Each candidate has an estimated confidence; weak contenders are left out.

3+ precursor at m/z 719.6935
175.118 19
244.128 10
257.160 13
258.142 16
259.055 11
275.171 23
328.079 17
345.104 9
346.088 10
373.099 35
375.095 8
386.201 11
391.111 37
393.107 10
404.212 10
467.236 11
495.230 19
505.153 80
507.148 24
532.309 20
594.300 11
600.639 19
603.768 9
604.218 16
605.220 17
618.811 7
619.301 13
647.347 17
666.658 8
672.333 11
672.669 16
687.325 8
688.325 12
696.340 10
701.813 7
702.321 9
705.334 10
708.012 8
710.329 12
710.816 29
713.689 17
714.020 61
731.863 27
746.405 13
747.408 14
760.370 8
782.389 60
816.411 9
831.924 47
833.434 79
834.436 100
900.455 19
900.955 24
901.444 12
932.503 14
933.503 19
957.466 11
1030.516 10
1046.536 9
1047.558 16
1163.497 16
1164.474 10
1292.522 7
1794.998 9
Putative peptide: AATNHVTPEEKEQVYRER [0.90]
Mods: none
Molecular formula: C91H145N29O32
Calculated monoisotopic mass: 2156.0610 Da
Intensity explained: 37%
Cleavages seen: 8 of 17
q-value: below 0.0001
Protein match: Homologous-pairing protein 2 homolog (PSMC3IP, Q9P2W1)
Position in protein: 149-166
Organism: Homo sapiens
Order not fixed by the main ion series: P8-E9, E10-E17
Fragment ions: y1 (175.118), b3 (244.128), internal KEQ (386.201), a5 (467.236), b5 (495.230), b6 (594.300), y9++ (618.811), y16+++ (672.333), y16+++ isotope (672.669), precursor-H2O+++ (713.689), precursor-NH3+++ (714.020), y11++ (731.863), y12++ (782.389), y13++ (831.924), y6-NH3 (833.434), y14++ (900.455), y14++ isotope (900.955), y15++ (957.466)

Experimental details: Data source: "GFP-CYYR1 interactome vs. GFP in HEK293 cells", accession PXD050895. The sample originates from Homo sapiens. Conditions of this sample: strain: HEK293; material: cell lysate; extract: GFP-Trap affinity pull-down. The protease here was trypsin. These are HCD spectra acquired on Q Exactive HF-X.